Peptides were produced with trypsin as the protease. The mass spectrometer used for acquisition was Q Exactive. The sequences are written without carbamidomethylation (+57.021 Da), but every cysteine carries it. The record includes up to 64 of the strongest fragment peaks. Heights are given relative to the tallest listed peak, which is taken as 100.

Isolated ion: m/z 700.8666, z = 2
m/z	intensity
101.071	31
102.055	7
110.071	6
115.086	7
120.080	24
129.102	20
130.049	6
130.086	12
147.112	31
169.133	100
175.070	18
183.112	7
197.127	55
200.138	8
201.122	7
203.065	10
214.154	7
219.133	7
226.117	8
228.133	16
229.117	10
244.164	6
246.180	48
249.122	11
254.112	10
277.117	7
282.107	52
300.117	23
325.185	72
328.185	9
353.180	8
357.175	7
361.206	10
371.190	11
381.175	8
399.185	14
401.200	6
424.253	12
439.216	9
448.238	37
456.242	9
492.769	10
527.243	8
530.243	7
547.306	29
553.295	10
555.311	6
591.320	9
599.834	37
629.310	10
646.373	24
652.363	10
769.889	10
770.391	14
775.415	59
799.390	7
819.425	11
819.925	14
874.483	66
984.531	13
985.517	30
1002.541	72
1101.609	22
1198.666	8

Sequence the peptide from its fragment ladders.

At charge 2+, a precursor m/z of 700.8666 gives a neutral mass of 1399.719 Da.

The y ladder begins at 19.018 (water plus a proton) and is read from the C-terminus:
y1 147.112: +128.094 = K
y2 246.180: +99.068 = V
y3 361.206: +115.026 = D
y4 448.238: +87.032 = S
y5 547.306: +99.068 = V
y6 646.373: +99.067 = V
y7 775.415: +129.042 = E
y8 874.483: +99.068 = V
y9 1002.541: +128.058 = Q
y10 1101.609: +99.068 = V
y11 1198.666: +97.057 = P
MH+ - last y ion: 202.06 = a gap that may be A + M, or D + S (this step gives no order)

For the b series, read from the N-terminus and start from a proton (1.007):
b2 203.065: +202.058 = a gap that may be A + M, or D + S (this step gives no order)
b3 300.117: +97.052 = P
b4 399.185: +99.068 = V
b5 527.243: +128.058 = Q

The steps fix <202.058>PVQVEVVSDVK, where a mass stands for residues that they leave open.

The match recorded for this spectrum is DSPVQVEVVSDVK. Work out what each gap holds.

DS weighs 202.059, for the gap of 202.058.
The whole peptide comes to 1399.719 Da, against 1399.719 measured.

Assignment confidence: 99%
Peak annotations: 101.071 = immonium Q, 102.055 = immonium E, 129.102 = y1-H2O, 130.086 = y1-NH3, 147.112 = y1, 169.133 = int PV-CO, 175.070 = a2, 197.127 = int PV, 200.138 = int VQ-CO, 201.122 = int VE-CO, 203.065 = b2, 228.133 = int VQ, 229.117 = int VE, 246.180 = y2, 282.107 = b3-H2O, 300.117 = b3, 325.185 = int PVQ, 328.185 = int VEV, 357.175 = int QVE, 361.206 = y3, 371.190 = a4, 381.175 = b4-H2O, 399.185 = b4, 401.200 = int VVSD, 424.253 = int PVQV, 448.238 = y4, 456.242 = int VQVE, 492.769 = y9-H2O²⁺, 527.243 = b5, 547.306 = y5, 553.295 = int PVQVE, 591.320 = y11-NH3²⁺, 599.834 = y11²⁺, 646.373 = y6, 652.363 = int PVQVEV, 775.415 = y7, 874.483 = y8, 984.531 = y9-H2O, 985.517 = y9-NH3, 1002.541 = y9, 1101.609 = y10, 1198.666 = y11